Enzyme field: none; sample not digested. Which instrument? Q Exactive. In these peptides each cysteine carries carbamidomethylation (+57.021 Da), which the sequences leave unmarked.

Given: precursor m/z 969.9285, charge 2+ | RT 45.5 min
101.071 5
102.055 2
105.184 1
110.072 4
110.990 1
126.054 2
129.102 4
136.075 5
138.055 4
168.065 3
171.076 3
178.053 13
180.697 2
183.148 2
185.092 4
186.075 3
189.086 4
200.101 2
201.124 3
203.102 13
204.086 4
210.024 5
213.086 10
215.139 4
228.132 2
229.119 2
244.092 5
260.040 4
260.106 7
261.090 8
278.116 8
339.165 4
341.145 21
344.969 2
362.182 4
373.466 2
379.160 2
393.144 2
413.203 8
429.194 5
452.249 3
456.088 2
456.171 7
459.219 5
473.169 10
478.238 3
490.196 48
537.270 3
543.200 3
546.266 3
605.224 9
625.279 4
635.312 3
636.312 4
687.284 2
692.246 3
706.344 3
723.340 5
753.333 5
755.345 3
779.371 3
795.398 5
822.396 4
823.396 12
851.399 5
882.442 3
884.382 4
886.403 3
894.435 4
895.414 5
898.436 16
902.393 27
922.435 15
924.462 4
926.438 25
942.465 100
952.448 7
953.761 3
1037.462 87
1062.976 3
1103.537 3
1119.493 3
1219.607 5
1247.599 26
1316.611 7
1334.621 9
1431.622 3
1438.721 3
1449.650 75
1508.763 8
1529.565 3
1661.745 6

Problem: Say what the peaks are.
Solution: 278.116 -> y2, 393.144 -> y3, 490.196 -> y4, 605.224 -> y5, 692.246 -> y6, 902.393 -> y8, 478.238 -> b4, 636.312 -> b6, 723.340 -> b7, 851.399 -> b8, 922.435 -> b9, 1037.462 -> b10, 1247.599 -> b12, 1334.621 -> b13, 1449.650 -> b14, 1661.745 -> b16, 895.414 -> b17++, 260.106 -> y2-H2O, 261.090 -> y2-NH3, 473.169 -> y4-NH3, 884.382 -> y8-H2O, 1316.611 -> b13-H2O, 886.403 -> b17-H2O++, 894.435 -> a9, 1219.607 -> a12, 185.092 -> int DP-CO, 200.101 -> int QA, 201.124 -> int LS, 213.086 -> int DP, 244.092 -> int DQ, 341.145 -> int PDQ, 413.203 -> int DPLS, 456.171 -> int DPDQ, 625.279 -> int PLSDPD, 101.071 -> imm. Q

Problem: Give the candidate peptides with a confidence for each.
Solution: SRSFSASQADPLSDPDQM
P(correct): 99%
Alternative assignments: nothing close

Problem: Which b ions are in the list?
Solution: b4, b6, b7, b8, b9, b10, b12, b13, b14, b16 and b17.

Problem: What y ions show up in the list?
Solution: y2, y3, y4, y5, y6 and y8.

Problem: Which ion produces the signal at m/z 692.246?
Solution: m/z 692.246 is y6: the last 6 residues (SDPDQM), charge 1+.